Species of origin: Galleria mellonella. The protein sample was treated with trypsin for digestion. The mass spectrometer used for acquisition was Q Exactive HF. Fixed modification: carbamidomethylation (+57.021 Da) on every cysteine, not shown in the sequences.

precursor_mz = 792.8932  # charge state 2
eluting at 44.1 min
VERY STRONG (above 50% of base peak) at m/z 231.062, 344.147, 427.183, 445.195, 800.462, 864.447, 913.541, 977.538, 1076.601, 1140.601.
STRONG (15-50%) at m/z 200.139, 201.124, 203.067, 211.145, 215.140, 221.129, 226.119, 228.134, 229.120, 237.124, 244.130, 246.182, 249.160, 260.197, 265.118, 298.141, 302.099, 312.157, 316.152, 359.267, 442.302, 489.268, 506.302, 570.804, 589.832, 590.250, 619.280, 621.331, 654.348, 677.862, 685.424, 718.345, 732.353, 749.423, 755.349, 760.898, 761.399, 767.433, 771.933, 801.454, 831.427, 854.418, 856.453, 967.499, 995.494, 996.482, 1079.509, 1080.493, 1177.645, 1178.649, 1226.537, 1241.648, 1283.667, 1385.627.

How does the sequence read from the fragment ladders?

The uncharged mass of the precursor at m/z 792.8932 (2+) is 1583.772 Da.

y series, reading in from the C-terminus, initial value water plus a proton (19.018):
y2 246.182: +227.164 = perhaps K + V (order unknown)
y3 359.267: +113.085 = L/I
y4 506.302: +147.035 = M(+15.99)
y5 621.331: +115.029 = D
y6 749.423: +128.092 = K
y7 864.447: +115.024 = D
y8 977.538: +113.091 = L/I
y9 1140.601: +163.063 = Y
y10 1241.648: +101.047 = T
How far from the last y ion to MH+? 343.13 = a gap (residues unknown)

b ladder from the N-terminus, baseline proton = 1.007:
b2 231.062: +230.055 = possibly D + D
b3 344.147: +113.085 = L/I
b4 445.195: +101.048 = T
b 1226.537: +781.342 = a gap (residues unknown)
From the last b ion up to MH+ less water: 340.23 = a gap (residues unknown)

Result: <gap 230.055>LTYLDKDM[+15.9949]L<gap 227.164>, incomplete where a mass is shown. L = Leu or Ile.

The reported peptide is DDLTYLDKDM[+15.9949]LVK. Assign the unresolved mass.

230.055 Da is DD, whose residues add up to 230.054.
227.164 Da is VK, whose residues add up to 227.163.
Peptide mass: 1583.775 Da (calculated).

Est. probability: 90%
Peaks accounted for: 201.124 int(DL-28) | 203.067 a2 | 215.140 int(LT) | 229.120 int(DL) | 231.062 b2 | 237.124 int(TY-28) | 244.130 int(DK) | 246.182 y2 | 265.118 int(TY) | 316.152 a3 | 344.147 b3 | 359.267 y3 | 427.183 b4-18 | 442.302 y4-64 | 445.195 b4 | 489.268 y8^2 | 506.302 y4 | 570.804 y9^2 | 590.250 b5-18 | 621.331 y5 | 685.424 y6-64 | 749.423 y6 | 760.898 p-64^2 | 761.399 p-64^2 13C | 864.447 y7 | 913.541 y8-64 | 977.538 y8 | 1076.601 y9-64 | 1140.601 y9 | 1177.645 y10-64 | 1178.649 y10-64 13C | 1226.537 b10 | 1241.648 y10